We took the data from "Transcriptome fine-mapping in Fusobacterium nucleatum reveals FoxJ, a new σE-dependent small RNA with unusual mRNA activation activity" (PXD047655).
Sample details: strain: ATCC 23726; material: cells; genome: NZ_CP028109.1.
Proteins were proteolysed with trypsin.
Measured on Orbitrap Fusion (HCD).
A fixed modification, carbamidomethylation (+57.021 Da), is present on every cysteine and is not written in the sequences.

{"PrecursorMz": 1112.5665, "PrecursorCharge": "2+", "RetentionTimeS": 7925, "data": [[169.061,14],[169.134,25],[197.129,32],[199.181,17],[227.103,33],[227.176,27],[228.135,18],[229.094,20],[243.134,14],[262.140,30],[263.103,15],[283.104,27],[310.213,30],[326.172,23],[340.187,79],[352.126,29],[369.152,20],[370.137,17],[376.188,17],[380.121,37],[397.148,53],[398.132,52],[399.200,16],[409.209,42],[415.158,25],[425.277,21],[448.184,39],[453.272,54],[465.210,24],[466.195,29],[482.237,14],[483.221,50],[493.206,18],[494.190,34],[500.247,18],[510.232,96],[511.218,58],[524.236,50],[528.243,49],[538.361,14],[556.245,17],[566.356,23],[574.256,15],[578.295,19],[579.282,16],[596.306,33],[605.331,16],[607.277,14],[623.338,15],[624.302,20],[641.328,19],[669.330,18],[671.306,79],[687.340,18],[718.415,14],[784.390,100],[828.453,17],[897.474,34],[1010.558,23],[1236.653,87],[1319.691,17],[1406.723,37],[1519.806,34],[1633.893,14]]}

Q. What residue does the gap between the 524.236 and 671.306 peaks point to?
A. The gap comes to 147.070. The residue that fits is phenylalanine (F), residue mass 147.068.

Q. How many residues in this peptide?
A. 19 residues in total.

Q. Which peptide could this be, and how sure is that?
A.
1) EGNNLILSM[+15.9949]PELILFDFDK (prob. 99%)

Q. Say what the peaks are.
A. y6 784.390, b5-H2O 510.232, y10 1236.653, internal PEL 340.187, y5 671.306, b5-NH3 511.218, internal PELI 453.272, b4-H2O 397.148, b4-NH3 398.132, y4 524.236, b5 528.243, y3 409.209, y12-CH4SO 1406.723, y7 897.474, y13-CH4SO 1519.806, internal PE 227.103, y2 262.140, b3-H2O 283.104, internal LI 227.176, b4 415.158, y8 1010.558, internal PELIL 566.356, internal NN 229.094, b6-NH3 624.302, b6 641.328, internal NL 228.135, a5 500.247, internal LI-CO 199.181, internal LFD 376.188, y11-CH4SO 1319.691, internal GNNL 399.200, internal FD 263.103, b2-H2O 169.061, internal EL 243.134

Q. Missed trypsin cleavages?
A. No missed sites.

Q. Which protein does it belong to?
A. OmpA family protein (ompF, D5RC11), residues 65 to 83.

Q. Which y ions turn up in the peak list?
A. y2, y3, y4, y5, y6, y7, y8 and y10.

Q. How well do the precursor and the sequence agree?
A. Calculation gives m/z 1112.5639, hence an error of +2.3 ppm.